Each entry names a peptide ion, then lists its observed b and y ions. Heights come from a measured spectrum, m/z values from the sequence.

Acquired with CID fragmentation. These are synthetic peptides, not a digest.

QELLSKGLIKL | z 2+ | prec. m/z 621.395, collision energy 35
(258.108 2) "b2"
(260.197 3) "y2"
(371.193 3) "b3"
(373.281 1) "y3"
(491.800 7) "b9²⁺"
(492.844 2) "y9²⁺"
(543.386 3) "y5"
(555.848 100) "b10²⁺"
(557.366 4) "y10²⁺"
(571.309 1) "b5"
(671.481 1) "y6"
(758.513 5) "y7"
(869.509 2) "b8"
(871.598 4) "y8"
(982.593 5) "b9"
(984.682 4) "y9"
(1110.688 4) "b10"

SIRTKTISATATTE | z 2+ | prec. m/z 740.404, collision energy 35
(249.108 11) "y2"
(350.156 15) "y3"
(357.224 23) "b3"
(400.753 4) "b7²⁺"
(421.193 7) "y4"
(444.269 4) "b8²⁺"
(458.272 8) "b4"
(479.788 20) "b9²⁺"
(511.772 4) "y10²⁺"
(522.241 17) "y5"
(530.311 27) "b10²⁺"
(562.296 9) "y11²⁺"
(565.830 35) "b11²⁺"
(586.367 41) "b5"
(593.278 52) "y6"
(616.354 60) "b12²⁺"
(640.346 27) "y12²⁺"
(666.878 53) "b13²⁺"
(680.310 25) "y7"
(687.415 25) "b6"
(696.888 16) "y13²⁺"
(793.394 5) "y8"
(800.499 100) "b7"
(887.531 24) "b8"
(894.441 5) "y9"
(958.568 77) "b9"
(1022.536 4) "y10"
(1059.616 43) "b10"
(1123.584 9) "y11"
(1130.653 59) "b11"
(1231.700 20) "b12"
(1279.685 4) "y12"
(1332.748 3) "b13"

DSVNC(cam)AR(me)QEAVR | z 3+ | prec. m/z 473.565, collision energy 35
(173.116 3) "y3²⁺"
(175.119 4) "y1"
(203.066 5) "b2"
(274.187 1) "y2"
(302.135 3) "b3"
(345.224 4) "y3"
(386.725 12) "y6²⁺"
(409.185 4) "b7²⁺"
(416.178 3) "b4"
(422.243 12) "y7²⁺"
(502.259 17) "y8²⁺"
(537.735 4) "b9²⁺"
(559.280 100) "y9²⁺"
(573.254 1) "b10²⁺"
(576.208 2) "b5"
(602.326 6) "y5"
(608.814 62) "y10²⁺"
(652.330 1) "y11²⁺"

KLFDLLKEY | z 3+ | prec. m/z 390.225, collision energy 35
(182.081 9) "y1"
(242.186 2) "b2"
(252.644 2) "b4²⁺"
(276.655 45) "y4²⁺"
(309.186 33) "b5²⁺"
(311.124 3) "y2"
(333.197 13) "y5²⁺"
(365.729 37) "b6²⁺"
(390.711 1) "y6²⁺"
(429.776 5) "b7²⁺"
(439.219 84) "y3"
(464.245 2) "y7²⁺"
(494.297 23) "b8²⁺"
(504.282 78) "b4"
(552.303 100) "y4"
(617.366 52) "b5"
(665.387 5) "y5"

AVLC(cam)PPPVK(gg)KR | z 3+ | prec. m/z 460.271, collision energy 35
(171.113 11) "b2"
(175.119 1) "y1"
(284.197 7) "b3"
(371.240 4) "y5²⁺"
(419.767 8) "y6²⁺"
(444.228 11) "b4"
(468.293 48) "y7²⁺"
(548.308 53) "y8²⁺"
(604.850 100) "y9²⁺"
(741.473 2) "y5"

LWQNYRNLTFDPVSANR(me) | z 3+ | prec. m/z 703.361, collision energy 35
(300.171 11) "b2"
(303.178 3) "y2"
(329.188 24) "y6²⁺"
(374.215 8) "y3"
(386.701 5) "y7²⁺"
(428.229 2) "b3"
(431.222 7) "b6²⁺"
(460.235 6) "y8²⁺"
(461.247 25) "y4"
(488.243 6) "b7²⁺"
(510.759 7) "y9²⁺"
(542.272 5) "b4"
(544.785 23) "b8²⁺"
(560.315 13) "y5"
(567.301 3) "y10²⁺"
(595.309 24) "b9²⁺"
(624.323 12) "y11²⁺"
(657.368 100) "y6"
(668.844 24) "b10²⁺"
(726.357 99) "b11²⁺"
(772.395 43) "y7"
(774.883 8) "b12²⁺"
(783.905 6) "y13²⁺"
(824.418 10) "b13²⁺"
(840.926 21) "y14²⁺"
(861.437 15) "b6"
(867.934 3) "b14²⁺"
(903.452 7) "b15²⁺"
(904.956 59) "y15²⁺"
(919.463 53) "y8"
(960.474 2) "b16²⁺"
(975.480 3) "b7"
(997.995 2) "y16²⁺"
(1020.511 17) "y9"
(1088.564 9) "b8"
(1189.611 6) "b9"
(1247.638 2) "y11"
(1336.680 3) "b10"
(1451.707 10) "b11"

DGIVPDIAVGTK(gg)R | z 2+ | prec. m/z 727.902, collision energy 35
(286.140 27) "b3"
(385.208 14) "b4"
(417.257 2) "y2"
(518.305 3) "y3"
(535.801 63) "y9²⁺"
(575.326 23) "y4"
(585.336 39) "y10²⁺"
(597.288 1) "b6"
(641.878 1) "y11²⁺"
(670.388 8) "y12²⁺"
(674.394 12) "y5"
(710.372 8) "b7"
(745.432 18) "y6"
(781.409 7) "b8"
(858.516 6) "y7"
(880.477 6) "b9"
(937.499 1) "b10"
(973.543 2) "y8"
(1070.595 100) "y9"
(1169.664 4) "y10"

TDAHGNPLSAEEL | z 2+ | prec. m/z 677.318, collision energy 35
(217.082 2) "b2"
(261.145 9) "y2"
(288.119 2) "b3"
(390.187 9) "y3"
(425.178 2) "b4"
(461.224 9) "y4"
(482.199 4) "b5"
(533.762 9) "y10²⁺"
(547.249 24) "b11²⁺"
(548.256 42) "y5"
(569.280 9) "y11²⁺"
(596.242 27) "b6"
(611.770 100) "b12²⁺"
(626.794 11) "y12²⁺"
(661.340 9) "y6"
(693.295 2) "b7"
(758.393 22) "y7"
(806.379 53) "b8"
(893.411 27) "b9"
(964.448 22) "b10"
(1093.491 38) "b11"
(1137.553 4) "y11"
(1222.533 4) "b12"

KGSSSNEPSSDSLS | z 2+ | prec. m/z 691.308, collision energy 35
(219.134 3) "y2"
(306.166 2) "y3"
(360.188 1) "b4"
(421.193 2) "y4"
(447.220 3) "b5"
(508.225 3) "y5"
(538.728 4) "b11²⁺"
(561.263 4) "b6"
(582.244 24) "b12²⁺"
(595.257 3) "y6"
(638.786 100) "b13²⁺"
(821.352 2) "y8"
(874.390 5) "b9"
(961.422 4) "b10"
(1022.427 2) "y10"
(1076.449 5) "b11"
(1109.459 1) "y11"
(1163.481 11) "b12"